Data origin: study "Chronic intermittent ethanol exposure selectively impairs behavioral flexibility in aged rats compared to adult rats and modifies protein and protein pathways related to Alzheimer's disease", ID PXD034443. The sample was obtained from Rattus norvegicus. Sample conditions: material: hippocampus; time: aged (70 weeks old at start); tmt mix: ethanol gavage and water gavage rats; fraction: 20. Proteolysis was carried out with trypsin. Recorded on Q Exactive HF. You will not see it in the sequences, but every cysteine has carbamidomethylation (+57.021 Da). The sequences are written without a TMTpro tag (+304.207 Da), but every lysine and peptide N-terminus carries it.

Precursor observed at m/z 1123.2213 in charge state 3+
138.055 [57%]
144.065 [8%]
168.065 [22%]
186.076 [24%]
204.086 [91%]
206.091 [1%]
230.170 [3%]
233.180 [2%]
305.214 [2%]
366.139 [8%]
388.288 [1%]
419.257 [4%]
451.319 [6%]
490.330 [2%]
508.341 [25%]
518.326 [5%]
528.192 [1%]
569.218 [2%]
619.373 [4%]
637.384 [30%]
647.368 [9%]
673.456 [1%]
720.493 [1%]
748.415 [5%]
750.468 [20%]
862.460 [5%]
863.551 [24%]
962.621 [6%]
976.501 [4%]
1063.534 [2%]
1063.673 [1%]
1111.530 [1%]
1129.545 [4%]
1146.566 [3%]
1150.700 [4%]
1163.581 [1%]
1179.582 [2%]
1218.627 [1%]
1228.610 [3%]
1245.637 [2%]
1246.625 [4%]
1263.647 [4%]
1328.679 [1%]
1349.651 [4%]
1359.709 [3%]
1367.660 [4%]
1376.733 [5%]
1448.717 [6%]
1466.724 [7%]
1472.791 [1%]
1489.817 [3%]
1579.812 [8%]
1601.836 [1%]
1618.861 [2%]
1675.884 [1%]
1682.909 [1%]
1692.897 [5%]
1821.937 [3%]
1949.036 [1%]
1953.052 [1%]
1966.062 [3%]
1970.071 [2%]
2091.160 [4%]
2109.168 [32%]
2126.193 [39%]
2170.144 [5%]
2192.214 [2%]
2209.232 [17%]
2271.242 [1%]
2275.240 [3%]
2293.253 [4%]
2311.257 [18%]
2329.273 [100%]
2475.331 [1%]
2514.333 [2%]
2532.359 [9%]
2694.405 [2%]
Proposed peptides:
- NVETNNSTVLIEGK with an N-glycan of composition HexNAc3Hex3Fuc1 (+1241.454 Da) (unlocalised), 90%
Neutral mass: 3366.642 Da
Peak labels:
- y(1) +K, 451.319
- y(2) +G, 508.341
- y(3) +E, 637.384
- y(4) +I, 750.468
- y(5) +L, 863.551
- y(6) +V, 962.621
- y(7) +T, 1063.673
- y(8) +S, 1150.700
- b(1) +N, 419.257
- b(2) +V, 518.326
- b(3) +E, 647.368
- b(4) +T, 748.415
- b(5) +N, 862.460
- b(6) +N, 976.501
- b(7) +S, 1063.534
- b(9) +TV, 1263.647
- b(10) +L, 1376.733
- b(11) +I, 1489.817
- b(12) +E, 1618.861
- b(13) +G, 1675.884
- b(8)-H2O, 1146.566
- b(9)-H2O, 1245.637
- b(9)-NH3, 1246.625
- b(10)-NH3, 1359.709
- b(11)-NH3, 1472.791
- b(12)-NH3, 1601.836
- a(2), 490.330
- a(3), 619.373
- HexNAc fragment oxonium, 138.055
- HexNAc fragment oxonium, 144.065
- HexNAc-2H2O oxonium, 168.065
- HexNAc-H2O oxonium, 186.076
- HexNAc oxonium, 204.086
- HexHexNAc oxonium, 366.139
- Hex2HexNAc oxonium, 528.192
- Y0, 2126.193
- Y1, 2329.273
- Y1+Fuc, 2475.331
- Y2, 2532.359
- Y3, 2694.405
- whole tag, 305.214